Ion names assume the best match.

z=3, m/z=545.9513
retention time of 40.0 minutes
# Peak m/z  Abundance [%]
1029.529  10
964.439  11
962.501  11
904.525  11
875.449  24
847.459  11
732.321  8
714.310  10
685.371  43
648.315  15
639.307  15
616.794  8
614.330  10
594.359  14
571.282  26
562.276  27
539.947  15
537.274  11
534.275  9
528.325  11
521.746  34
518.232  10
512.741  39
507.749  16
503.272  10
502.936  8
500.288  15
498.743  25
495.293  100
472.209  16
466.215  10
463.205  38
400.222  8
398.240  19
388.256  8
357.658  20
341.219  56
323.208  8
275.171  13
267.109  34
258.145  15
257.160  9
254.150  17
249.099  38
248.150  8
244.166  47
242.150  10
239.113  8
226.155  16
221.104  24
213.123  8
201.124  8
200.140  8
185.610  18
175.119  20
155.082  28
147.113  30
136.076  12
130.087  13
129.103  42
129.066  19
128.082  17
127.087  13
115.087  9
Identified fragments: PG-CO internal 127.09, y1-H2O 129.10, y1-NH3 130.09, y1 147.11, PG internal 155.08, y2-H2O 226.16, a2 239.11, y2 244.17, y5++ 248.15, b2-H2O 249.10, VPG internal 254.15, b2 267.11, y3-H2O 323.21, y3 341.22, b6-H2O++ 357.66, y4 398.24, b8-H2O++ 463.21, GHRD internal 466.22, b8++ 472.21, y5 495.29, y14+++ 502.94, y14+++ M+1 503.27, b9-H2O++ 512.74, b9++ 521.75, parent-H2O+++ 539.95, b10-H2O++ 562.28, b10++ 571.28, y6 594.36, b12-H2O++ 639.31, b12++ 648.32, y13++ 685.37, b6-H2O 714.31, b6 732.32, y9 904.53
Proposed peptide: EHGHRDPNVVPGPPK
Certainty: secure
Chemical formula: C71H110N24O21
Monoisotopic mass: 1634.8277 Da
Protein match: Coiled-coil domain-containing protein 80 (CCDC80, Q76M96)
Position in protein: 472-486
Neutral mass: 1634.832 Da
Order not shown by the fragments: G3-D6, P7-N8

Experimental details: Sample origin: Homo sapiens. The sample was digested using trypsin. Spectra were acquired by HCD fragmentation.